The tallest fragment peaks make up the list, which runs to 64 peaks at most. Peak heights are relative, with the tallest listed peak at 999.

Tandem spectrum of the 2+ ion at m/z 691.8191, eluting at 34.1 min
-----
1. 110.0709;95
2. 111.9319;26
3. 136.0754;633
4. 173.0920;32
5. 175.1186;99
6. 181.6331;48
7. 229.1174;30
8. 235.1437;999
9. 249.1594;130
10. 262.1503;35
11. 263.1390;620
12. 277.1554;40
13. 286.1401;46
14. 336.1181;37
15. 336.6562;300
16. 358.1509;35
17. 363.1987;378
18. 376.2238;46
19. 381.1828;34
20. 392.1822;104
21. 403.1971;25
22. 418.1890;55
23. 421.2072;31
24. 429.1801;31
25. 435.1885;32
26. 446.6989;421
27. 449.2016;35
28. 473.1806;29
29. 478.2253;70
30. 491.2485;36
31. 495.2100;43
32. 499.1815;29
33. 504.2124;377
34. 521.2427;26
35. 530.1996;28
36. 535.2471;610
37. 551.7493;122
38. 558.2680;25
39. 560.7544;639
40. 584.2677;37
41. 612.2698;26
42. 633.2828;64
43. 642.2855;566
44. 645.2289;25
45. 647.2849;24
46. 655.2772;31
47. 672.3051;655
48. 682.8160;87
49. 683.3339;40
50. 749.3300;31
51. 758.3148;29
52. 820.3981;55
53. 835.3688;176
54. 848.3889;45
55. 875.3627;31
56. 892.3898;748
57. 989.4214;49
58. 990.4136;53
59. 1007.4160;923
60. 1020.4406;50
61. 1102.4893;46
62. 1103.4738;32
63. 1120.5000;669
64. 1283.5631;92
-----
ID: VYLDGYHGDTSR
Confidence: 99%
Elemental formula: C60H87N17O21
Precursor error: -1.9 ppm
Intensity explained: 94%
Cleavages seen: 11 of 11
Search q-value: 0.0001
Observed mass: 1381.624 Da
Order not shown by the fragments: none
Marked peaks: 175.1186: y1 +R, 262.1503: y2 +S, 363.1987: y3 +T, 478.2253: y4 +D, 535.2471: y5 +G, 672.3051: y6 +H, 336.6562: y6 2+, 835.3688: y7 +Y, 418.1890: y7 2+, 892.3898: y8 +G, 446.6989: y8 2+, 1007.4160: y9 +D, 504.2124: y9 2+, 1120.5000: y10 +L, 560.7544: y10 2+, 1283.5631: y11 +Y, 642.2855: y11 2+, 263.1390: b2 +VY, 376.2238: b3 +L, 491.2485: b4 +D, 848.3889: b7 +GYH, 1020.4406: b9 +GD, 655.2772: y6-NH3, 875.3627: y8-NH3, 495.2100: y9-H2O 2+, 1102.4893: y10-H2O, 551.7493: y10-H2O 2+, 633.2828: y11-H2O 2+, 1103.4738: b10-H2O, 235.1437: a2, 820.3981: a7, 682.8160: precursor-H2O 2+, 229.1174: int. LD, 249.1594: int. YL-CO, 277.1554: int. YL, 286.1401: int. LDG, 336.1181: int. DGY, 358.1509: int. GYH, 392.1822: int. YLD, 449.2016: int. YLDG, 473.1806: int. DGYH, 110.0709: Imm-H, 136.0754: Imm-Y

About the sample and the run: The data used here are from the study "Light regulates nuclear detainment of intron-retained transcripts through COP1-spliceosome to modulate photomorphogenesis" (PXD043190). The sample was taken from Arabidopsis thaliana. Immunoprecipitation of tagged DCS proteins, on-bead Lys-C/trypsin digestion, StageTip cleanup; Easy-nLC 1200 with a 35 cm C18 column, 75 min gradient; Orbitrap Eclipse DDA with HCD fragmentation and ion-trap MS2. Recorded for this sample: genotype: DCS1 overexpression (YFP tag); treatment: immunoprecipitation bait DCS1 (YFP tag). Protein digestion was performed with trypsin. Tandem mass spectra were obtained by HCD.